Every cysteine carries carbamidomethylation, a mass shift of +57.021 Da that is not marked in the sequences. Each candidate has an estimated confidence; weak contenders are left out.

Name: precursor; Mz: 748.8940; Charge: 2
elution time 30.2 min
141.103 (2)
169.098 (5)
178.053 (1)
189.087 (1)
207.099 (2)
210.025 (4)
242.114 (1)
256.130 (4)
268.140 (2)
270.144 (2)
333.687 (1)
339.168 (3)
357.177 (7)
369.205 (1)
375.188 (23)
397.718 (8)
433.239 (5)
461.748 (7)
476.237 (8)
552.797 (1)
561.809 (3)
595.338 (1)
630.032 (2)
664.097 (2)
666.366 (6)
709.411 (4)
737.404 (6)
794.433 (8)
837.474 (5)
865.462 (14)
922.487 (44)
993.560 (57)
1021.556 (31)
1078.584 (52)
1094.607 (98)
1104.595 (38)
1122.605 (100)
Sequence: QRPAAAAAGAGVTPAST
Match confidence: confident
Not ruled out: none in contention
Modified residues: none; Formula: C62H105N21O22; Backbone bonds with an ion: 9 of 16; Source protein: Uncharacterized protein (CHLRE_02g142950v5, A0A2K3E421); Measured neutral mass: 1495.773 Da
Fragment ions:
141.103 → PA-CO internal
169.098 → PA internal
189.087 → y2-H2O
207.099 → y2
256.130 → PAS internal
268.140 → b2-NH3
270.144 → TPA internal
357.177 → y4-H2O
369.205 → b8(2+)
375.188 → y4
397.718 → b9(2+)
433.239 → b10(2+)
461.748 → b11(2+)
476.237 → y5
552.797 → b13-H2O(2+)
561.809 → b13(2+)
595.338 → b6
666.366 → b7
709.411 → a8
737.404 → b8
794.433 → b9
837.474 → a10
865.462 → b10
922.487 → b11
993.560 → a12
1021.556 → b12
1094.607 → a13
1104.595 → b13-H2O
1122.605 → b13

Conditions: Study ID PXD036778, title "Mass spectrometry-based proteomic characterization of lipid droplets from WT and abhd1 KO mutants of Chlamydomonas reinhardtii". The sample was obtained from Chlamydomonas reinhardtii. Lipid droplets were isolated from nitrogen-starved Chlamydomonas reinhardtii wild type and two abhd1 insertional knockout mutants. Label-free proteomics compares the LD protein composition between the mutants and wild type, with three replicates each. Lipid droplets isolated by sucrose gradient flotation from French-press lysed N-starved cells, detergent and salt washed, trypsin digested, nanoLC-MS/MS on Q Exactive HF, label-free. Sample conditions: material: isolated lipid droplets; treatment: nitrogen starvation; genotype: abhd1-2 knockout. The digestion used trypsin. MS used: Q Exactive HF.